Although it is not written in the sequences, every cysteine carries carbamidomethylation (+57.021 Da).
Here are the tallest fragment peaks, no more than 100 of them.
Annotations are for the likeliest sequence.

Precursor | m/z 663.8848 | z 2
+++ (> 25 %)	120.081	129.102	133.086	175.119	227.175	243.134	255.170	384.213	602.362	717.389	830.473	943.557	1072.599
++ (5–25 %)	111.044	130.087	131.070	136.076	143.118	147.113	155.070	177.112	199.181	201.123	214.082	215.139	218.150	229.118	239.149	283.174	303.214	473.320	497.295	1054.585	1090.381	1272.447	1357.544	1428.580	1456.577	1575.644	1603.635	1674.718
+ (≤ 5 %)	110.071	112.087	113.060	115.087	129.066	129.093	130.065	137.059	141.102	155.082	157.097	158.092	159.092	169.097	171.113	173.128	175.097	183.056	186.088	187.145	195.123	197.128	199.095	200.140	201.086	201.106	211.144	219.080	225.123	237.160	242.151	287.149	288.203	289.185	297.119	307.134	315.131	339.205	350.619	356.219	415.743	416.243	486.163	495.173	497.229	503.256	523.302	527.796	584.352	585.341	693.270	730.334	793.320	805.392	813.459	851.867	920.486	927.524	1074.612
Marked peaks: 175.12 [y_1], 303.21 [y_2], 473.32 [y_4], 602.36 [y_5], 717.39 [y_6], 830.47 [y_7], 415.74 [y_7++], 943.56 [y_8], 1072.60 [y_9], 255.17 [b_2], 384.21 [b_3], 497.30 [b_4], 158.09 [y_1-NH3], 584.35 [y_5-H2O], 585.34 [y_5-NH3], 1054.59 [y_9-H2O], 527.80 [y_9-H2O++], 237.16 [b_2-H2O], 227.18 [a_2], 356.22 [a_3], 143.12 [internal-GL-CO], 171.11 [internal-GL], 201.12 [internal-LD-CO], 215.14 [internal-IE-CO], 225.12 [internal-IE-H2O], 229.12 [internal-LD], 243.13 [internal-IE], 112.09 [imm(R-NH3)]
Top candidate: [Formyl]-LIELLDEGLKR
ID confidence: 85%
PTMs: formylation on the N-terminus
Calculated monoisotopic mass: 1325.7555 Da
Precursor error: -0.3 ppm
Matched intensity: 59%
Bond coverage: 8 of 10

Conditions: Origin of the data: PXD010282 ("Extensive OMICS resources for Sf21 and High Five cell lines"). Organisms in this study: Spodoptera frugiperda and Trichoplusia ni. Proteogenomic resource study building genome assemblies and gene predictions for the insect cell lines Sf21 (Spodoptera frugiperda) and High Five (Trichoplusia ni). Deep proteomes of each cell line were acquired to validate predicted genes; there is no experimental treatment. Sample details: strain: Sf21; material: cells; extract: tryptic peptides, high pH reversed-phase prefractionated; method: MaxQuant Andromeda peak list, HCD FTMS. Digestion: trypsin. Fragment peaks have been charge-reduced to 1+ wherever their charge could be determined.